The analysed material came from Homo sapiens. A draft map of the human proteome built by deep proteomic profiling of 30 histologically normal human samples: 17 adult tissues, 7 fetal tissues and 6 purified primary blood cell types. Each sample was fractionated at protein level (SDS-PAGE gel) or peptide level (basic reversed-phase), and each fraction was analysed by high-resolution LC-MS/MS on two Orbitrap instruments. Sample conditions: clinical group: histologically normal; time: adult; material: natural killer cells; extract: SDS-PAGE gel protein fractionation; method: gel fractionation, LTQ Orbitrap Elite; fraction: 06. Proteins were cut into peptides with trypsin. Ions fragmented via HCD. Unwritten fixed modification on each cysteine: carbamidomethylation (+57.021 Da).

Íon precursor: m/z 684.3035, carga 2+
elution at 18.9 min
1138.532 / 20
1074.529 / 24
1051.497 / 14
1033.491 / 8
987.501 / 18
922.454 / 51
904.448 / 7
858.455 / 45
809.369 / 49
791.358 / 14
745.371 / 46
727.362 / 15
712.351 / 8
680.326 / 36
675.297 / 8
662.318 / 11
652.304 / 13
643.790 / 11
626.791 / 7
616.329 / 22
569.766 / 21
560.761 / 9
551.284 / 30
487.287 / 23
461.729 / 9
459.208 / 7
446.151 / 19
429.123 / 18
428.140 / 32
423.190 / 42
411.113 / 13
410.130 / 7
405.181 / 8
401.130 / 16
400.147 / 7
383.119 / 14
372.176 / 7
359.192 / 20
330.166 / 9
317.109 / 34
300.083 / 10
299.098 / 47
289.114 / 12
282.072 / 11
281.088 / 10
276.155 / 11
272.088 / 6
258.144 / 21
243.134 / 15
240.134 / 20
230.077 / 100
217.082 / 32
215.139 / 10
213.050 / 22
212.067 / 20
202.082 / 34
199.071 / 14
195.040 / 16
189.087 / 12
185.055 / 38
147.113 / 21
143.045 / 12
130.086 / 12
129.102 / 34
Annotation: {"y1 +K": 147.113, "y2 +E": 276.155, "y3 +M(ox)": 423.190, "y4 +K": 551.284, "y5 +E": 680.326, "y6 +E": 809.369, "y7 +L": 922.454, "y7++": 461.729, "y8 +E": 1051.497, "y9 +S": 1138.532, "y9++": 569.766, "y10++ +N": 626.791, "b2 +DN": 230.077, "b3 +S": 317.109, "b4 +E": 446.151, "y1-H2O": 129.102, "y1-NH3": 130.086, "y2-H2O": 258.144, "y3-CH4SO": 359.192, "y3-H2O": 405.181, "y4-CH4SO": 487.287, "y5-CH4SO": 616.329, "y5-H2O": 662.318, "y6-CH4SO": 745.371, "y6-H2O": 791.358, "y7-CH4SO": 858.455, "y7-H2O": 904.448, "y8-CH4SO": 987.501, "y8-H2O": 1033.491, "y9-CH4SO": 1074.529, "y9-H2O++": 560.761, "b2-H2O": 212.067, "b2-NH3": 213.050, "b3-H2O": 299.098, "b3-NH3": 300.083, "b4-H2O": 428.140, "b4-NH3": 429.123, "a2": 202.082, "a3": 289.114, "precursor-CH4SO++": 652.304, "precursor-H2O++": 675.297, "internal SE-CO": 189.087, "internal SE-H2O": 199.071, "internal EL-CO": 215.139, "internal SE": 217.082, "internal EL": 243.134, "internal SEL": 330.166, "internal ELE": 372.176, "internal SELE": 459.208}
Matches:
- DNSELEEKM(ox)EK - 99%
Chemical formula: C54H90N14O25S
Calculated monoisotopic mass: 1366.5922 Da
Bonds covered: 10 of 10
Source protein: DNA repair protein RAD50 (RAD50, Q92878)
Observed mass: 1366.592 Da